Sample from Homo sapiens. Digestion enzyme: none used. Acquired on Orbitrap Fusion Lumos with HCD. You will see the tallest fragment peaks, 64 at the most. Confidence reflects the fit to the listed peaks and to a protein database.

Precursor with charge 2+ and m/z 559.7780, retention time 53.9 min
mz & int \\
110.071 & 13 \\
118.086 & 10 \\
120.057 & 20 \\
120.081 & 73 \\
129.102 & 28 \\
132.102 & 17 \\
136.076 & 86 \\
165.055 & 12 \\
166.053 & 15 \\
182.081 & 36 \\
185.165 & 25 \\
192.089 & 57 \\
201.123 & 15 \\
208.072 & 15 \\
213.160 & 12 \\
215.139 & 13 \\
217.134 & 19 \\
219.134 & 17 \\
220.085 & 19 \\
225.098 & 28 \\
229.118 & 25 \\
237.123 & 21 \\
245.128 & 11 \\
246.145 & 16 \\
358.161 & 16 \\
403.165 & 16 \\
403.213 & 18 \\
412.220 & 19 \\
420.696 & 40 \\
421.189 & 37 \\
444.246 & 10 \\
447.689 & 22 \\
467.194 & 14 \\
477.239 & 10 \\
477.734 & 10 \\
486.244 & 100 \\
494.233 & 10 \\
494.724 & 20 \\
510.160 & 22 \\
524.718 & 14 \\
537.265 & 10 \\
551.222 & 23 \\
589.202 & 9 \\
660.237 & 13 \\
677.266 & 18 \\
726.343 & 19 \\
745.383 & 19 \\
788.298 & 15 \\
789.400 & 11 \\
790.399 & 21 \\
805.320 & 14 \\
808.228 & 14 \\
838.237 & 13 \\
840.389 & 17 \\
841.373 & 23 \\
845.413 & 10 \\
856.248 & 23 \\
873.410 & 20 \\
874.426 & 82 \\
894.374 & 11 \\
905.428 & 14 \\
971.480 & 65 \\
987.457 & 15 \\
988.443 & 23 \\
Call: FPEDREVNL (confidence 99%)
Formula: C49H75N13O17 | Explained intensity: 35% | Cleavages seen: 5 of 8 | Species: Homo sapiens | Observed mass: 1117.541 Da | Stretches of unproven order: D4-V7
Annotation:
- 120.081: F immonium
- 132.102: y1
- 217.134: a2
- 229.118: y2-NH3
- 245.128: b2
- 246.145: y2
- 477.239: y8-H2O^2
- 477.734: y8-NH3^2
- 486.244: y8^2
- 494.233: b8^2
- 726.343: int(PEDREV)
- 745.383: y6
- 845.413: a7
- 873.410: b7
- 874.426: y7
- 971.480: y8
- 987.457: b8